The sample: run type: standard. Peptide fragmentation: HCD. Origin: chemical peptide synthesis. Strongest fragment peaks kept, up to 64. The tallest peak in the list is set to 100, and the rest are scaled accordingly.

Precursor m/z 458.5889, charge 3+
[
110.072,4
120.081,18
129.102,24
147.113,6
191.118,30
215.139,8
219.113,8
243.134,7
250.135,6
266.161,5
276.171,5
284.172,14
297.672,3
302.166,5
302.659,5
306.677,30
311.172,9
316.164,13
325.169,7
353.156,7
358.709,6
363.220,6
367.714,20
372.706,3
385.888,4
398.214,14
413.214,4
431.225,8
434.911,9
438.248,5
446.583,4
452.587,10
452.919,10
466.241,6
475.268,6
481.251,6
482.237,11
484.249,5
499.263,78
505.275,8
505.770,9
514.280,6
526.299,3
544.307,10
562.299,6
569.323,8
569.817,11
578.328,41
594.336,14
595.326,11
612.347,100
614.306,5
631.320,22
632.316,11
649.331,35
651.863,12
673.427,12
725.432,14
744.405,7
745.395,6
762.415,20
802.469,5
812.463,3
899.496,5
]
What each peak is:
147.113 y1
284.172 y2
398.214 y3
499.263 y4
250.135 y4^2+
612.347 y5
306.677 y5^2+
725.432 y6
363.220 y6^2+
812.463 y7
899.496 y8
514.280 y9^2+
578.328 y10^2+
385.888 y10^3+
651.863 y11^2+
434.911 y11^3+
219.113 b2
475.268 b4
562.299 b5
649.331 b6
325.169 b6^2+
762.415 b7
129.102 y1-H2O
266.161 y2-H2O
481.251 y4-H2O
482.237 y4-NH3
594.336 y5-H2O
595.326 y5-NH3
297.672 y5-H2O^2+
505.275 y9-H2O^2+
505.770 y9-NH3^2+
569.323 y10-H2O^2+
569.817 y10-NH3^2+
631.320 b6-H2O
316.164 b6-H2O^2+
744.405 b7-H2O
745.395 b7-NH3
372.706 b7-H2O^2+
191.118 a2
452.587 p-H2O^3+
452.919 p-NH3^3+
215.139 int LT
276.171 int FK
353.156 int TNH
431.225 int KQSS
466.241 int LTNH
110.072 Imm-H
120.081 Imm-F
Top hit: AFKQSSILTNHK
Chance of being right: 99%
Not ruled out: -
Calculated mass: 1372.7463 Da | Precursor error: -1.0 ppm | Intensity explained: 86% | Bonds covered: 11 of 11 | Measured neutral mass: 1372.745 Da